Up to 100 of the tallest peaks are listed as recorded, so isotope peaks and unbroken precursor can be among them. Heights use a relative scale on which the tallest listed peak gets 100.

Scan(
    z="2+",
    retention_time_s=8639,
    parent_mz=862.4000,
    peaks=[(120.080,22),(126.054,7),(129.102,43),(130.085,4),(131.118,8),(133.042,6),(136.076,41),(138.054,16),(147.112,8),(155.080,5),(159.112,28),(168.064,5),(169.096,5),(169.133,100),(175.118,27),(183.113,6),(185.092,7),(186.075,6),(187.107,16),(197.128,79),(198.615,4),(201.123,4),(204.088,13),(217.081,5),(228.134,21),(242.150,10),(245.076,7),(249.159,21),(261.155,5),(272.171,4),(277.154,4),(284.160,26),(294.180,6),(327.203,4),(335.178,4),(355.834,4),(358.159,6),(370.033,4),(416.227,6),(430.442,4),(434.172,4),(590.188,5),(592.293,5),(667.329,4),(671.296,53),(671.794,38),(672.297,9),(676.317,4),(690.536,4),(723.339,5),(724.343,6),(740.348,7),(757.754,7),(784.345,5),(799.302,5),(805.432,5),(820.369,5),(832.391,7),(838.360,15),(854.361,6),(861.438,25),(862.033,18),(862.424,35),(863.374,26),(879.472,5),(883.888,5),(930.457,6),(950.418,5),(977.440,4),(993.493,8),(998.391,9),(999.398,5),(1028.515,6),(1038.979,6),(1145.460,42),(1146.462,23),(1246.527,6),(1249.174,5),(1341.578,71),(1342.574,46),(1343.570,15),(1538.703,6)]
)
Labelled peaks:
y1 +K	147.112
y3 +GG	261.155
y6 +TTE	592.293
y7 +M	723.339
y8 +D	838.360
y9 +C[Carbamidomethyl]	998.391
y10 +F	1145.460
y12 +PV	1341.578
y12^2	671.296
b2 +SV	187.107
b3 +P	284.160
y1-H2O	129.102
y1-NH3	130.085
b2-H2O	169.096
a2	159.112
internal PVP	294.180
imm(F)	120.080
imm(C(cam))	133.042
y12^2+i	671.794
y12^2+2i	672.297
y9+i	999.398
y10+i	1146.462
y12+i	1342.574
y12+2i	1343.570
Putative IDs:
1. SVPVPVFC[Carbamidomethyl]DMTTEGGK (90%)
Modified residues: carbamidomethylation on C8
Formula: C74H118N18O25S2
Mass error: -5.9 ppm
Neutral mass: 1722.785 Da

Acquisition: Species of origin: Homo sapiens. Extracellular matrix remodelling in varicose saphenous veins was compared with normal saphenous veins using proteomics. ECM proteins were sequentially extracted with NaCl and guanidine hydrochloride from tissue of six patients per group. The sample: material: saphenous vein tissue; clinical group: normal saphenous vein; extract: 4 M guanidine hydrochloride extract. Precursor fragmentation: HCD.